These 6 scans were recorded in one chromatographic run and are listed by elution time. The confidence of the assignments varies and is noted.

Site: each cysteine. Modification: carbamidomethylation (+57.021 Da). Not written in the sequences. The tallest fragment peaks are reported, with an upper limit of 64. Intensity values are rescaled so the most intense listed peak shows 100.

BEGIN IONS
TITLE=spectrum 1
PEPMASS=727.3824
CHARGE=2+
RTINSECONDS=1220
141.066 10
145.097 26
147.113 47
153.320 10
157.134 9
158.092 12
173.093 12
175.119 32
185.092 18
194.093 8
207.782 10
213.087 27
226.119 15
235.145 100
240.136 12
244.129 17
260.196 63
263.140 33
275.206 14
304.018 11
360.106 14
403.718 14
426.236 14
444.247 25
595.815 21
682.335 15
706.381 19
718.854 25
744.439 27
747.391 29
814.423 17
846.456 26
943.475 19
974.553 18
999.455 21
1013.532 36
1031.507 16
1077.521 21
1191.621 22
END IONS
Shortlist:
  YVTDKVKDEDLK with an M+1 precursor: 99%
PTMs: none; Bond coverage: 6 of 11; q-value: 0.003; Precursor neutral mass: 1452.750 Da (M+1 peak); Order taken from the database: Y1-V2, T3-D4, K7-D10
Fragment assignments: y1+ 147.113, y2+ 260.196, y6+ 747.391, y7+ 846.456, y8+ 974.553, y10++ 595.815, b2+ 263.140, b6+ 706.381, a2+ 235.145, DK internal 244.129, DED internal 360.106, VTDK internal 444.247

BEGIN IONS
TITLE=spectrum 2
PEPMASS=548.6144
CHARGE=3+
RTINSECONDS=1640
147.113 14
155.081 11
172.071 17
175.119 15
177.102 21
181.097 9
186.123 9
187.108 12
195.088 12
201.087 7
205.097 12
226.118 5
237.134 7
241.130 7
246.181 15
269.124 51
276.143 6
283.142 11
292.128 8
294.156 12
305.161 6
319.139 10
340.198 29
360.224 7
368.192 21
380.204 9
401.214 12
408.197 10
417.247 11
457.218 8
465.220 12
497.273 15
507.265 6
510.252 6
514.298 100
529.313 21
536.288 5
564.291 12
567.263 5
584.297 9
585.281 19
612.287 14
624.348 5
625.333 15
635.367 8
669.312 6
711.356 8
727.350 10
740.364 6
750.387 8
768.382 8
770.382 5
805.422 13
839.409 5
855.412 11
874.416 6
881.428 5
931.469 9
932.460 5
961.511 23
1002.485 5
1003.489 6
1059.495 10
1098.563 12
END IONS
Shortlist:
  AGFGNVHGVYQPGNVK: 99%
PTMs: none; Bond coverage: 9 of 15; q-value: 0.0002; Precursor neutral mass: 1642.821 Da; Order taken from the database: A1-V6, G8-V9
Fragment assignments: y1+ 147.113, y2+ 246.181, y3+ 360.224, y4+ 417.247, y5+ 514.298, y7+ 805.422, y9+ 961.511, y10+ 1098.563, b9+ 839.409, b10+ 1002.485, y5-NH3+ 497.273, y6-NH3+ 625.333, b15-H2O++ 740.364, PGN internal 269.124, QPG internal 283.142, VHG internal 294.156, FGN internal 319.139, PGNV internal 368.192, GNVH internal 408.197, HGVY internal 457.218, b10+ isotope 1003.489

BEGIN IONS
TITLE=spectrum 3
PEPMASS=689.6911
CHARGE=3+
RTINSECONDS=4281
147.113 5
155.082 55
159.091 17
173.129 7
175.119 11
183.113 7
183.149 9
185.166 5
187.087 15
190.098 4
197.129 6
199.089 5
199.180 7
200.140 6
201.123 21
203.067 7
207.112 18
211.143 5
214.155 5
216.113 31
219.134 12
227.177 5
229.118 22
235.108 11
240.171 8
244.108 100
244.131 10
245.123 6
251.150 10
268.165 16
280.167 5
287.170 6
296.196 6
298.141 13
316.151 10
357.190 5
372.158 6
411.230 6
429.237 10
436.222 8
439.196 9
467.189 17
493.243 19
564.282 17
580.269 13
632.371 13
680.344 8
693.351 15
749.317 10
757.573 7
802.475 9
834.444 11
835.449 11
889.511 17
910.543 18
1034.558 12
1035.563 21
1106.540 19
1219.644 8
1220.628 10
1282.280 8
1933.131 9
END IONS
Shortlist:
  GPLLN(deam)DVHLLNDSLAGMGTK with an M+1 precursor: 80%
  GPLLNDVHLLN(deam)DSLAGMGTK with an M+1 precursor: 10%
Precursor neutral mass: 2066.051 Da (M+1 peak)
Fragment assignments (best match): y1+ 147.113, y4+ 436.222, y5+ 493.243, y6+ 564.282, y11+ 1106.540, y12+ 1219.644, b2+ 155.082, b3+ 268.165, y3-H2O+ 287.170, b7-NH3+ 693.351, a3+ 240.171, DSL-H2O internal 298.141, DSL internal 316.151, N(deam)DVH internal 467.189

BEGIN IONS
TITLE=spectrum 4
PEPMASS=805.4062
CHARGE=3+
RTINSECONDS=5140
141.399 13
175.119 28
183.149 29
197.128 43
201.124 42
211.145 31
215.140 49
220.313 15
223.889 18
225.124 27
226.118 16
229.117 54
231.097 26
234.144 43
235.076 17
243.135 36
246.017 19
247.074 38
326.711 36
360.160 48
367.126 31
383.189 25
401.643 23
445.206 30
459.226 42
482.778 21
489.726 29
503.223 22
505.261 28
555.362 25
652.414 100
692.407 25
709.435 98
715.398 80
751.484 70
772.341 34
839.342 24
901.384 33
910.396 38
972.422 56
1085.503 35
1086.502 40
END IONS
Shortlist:
  SVFDHWEALPLSM(ox)GLPLDGVSK: 90%
PTMs: oxidation on M13; Bond coverage: 7 of 21; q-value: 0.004; Precursor neutral mass: 2413.197 Da; Order taken from the database: S1-W6, P10-L15, P16-L17, D18-V20, S21-K22
Fragment assignments: y2+ 234.144, y5+ 505.261, y7+ 715.398, b6+ 772.341, b7+ 901.384, b8+ 972.422, b9+ 1085.503, PLDG internal 383.189, b9+ isotope 1086.502

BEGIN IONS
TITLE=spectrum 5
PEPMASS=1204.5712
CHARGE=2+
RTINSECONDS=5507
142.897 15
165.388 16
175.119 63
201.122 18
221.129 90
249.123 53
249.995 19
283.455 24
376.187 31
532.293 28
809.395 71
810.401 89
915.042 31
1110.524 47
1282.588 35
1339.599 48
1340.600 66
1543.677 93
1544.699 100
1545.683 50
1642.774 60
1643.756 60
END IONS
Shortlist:
  TFLDTSVVGFGGDVSDMQFLDR with an M+2 precursor: 90%
PTMs: none; Bond coverage: 8 of 21; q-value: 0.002; Precursor neutral mass: 2407.128 Da (M+2 peak); Order taken from the database: T1-F2, L3-V7, G9-F10, G12-D13, V14-D16, M17-D21
Fragment assignments: y1+ 175.119, y6+ 809.395, y9+ 1110.524, y11+ 1282.588, y12+ 1339.599, y14+ 1543.677, y15+ 1642.774, b2+ 249.123, y4-H2O+ 532.293, a2+ 221.129, FLD internal 376.187, y6+ isotope 810.401, y12+ isotope 1340.600

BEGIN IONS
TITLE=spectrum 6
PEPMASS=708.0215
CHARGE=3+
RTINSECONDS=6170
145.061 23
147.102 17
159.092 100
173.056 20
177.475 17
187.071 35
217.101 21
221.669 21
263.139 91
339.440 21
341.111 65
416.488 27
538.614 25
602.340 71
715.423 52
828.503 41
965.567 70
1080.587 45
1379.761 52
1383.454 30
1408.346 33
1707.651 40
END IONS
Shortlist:
  EGN(deam)GEGVVADIDHLIWAIGR: 90%
PTMs: deamidation on N3; Bond coverage: 6 of 19; Precursor neutral mass: 2121.043 Da; Order taken from the database: E1-G2, N3-I11, W16-R20
Fragment assignments: y5+ 602.340, y6+ 715.423, y7+ 828.503, y8+ 965.567, y9+ 1080.587, b2+ 187.071, b4-H2O+ 341.111, GN(deam)-CO internal 145.061, GN(deam) internal 173.056, imm(W) 159.092

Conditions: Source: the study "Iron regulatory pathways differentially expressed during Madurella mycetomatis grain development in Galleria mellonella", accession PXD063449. Biological source: Madurella mycetomatis. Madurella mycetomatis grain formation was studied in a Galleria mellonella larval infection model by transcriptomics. The sample: strain: MM55; material: mycelia; treatment: iron limitation; time: 7 days; medium: iron-deplete yeast nitrogen base with glucose and glutamine, pH 6.5; extract: SDS lysate, FASP tryptic digest. Cleavage enzyme: trypsin. Tandem mass spectra were obtained on Q Exactive by means of HCD fragmentation.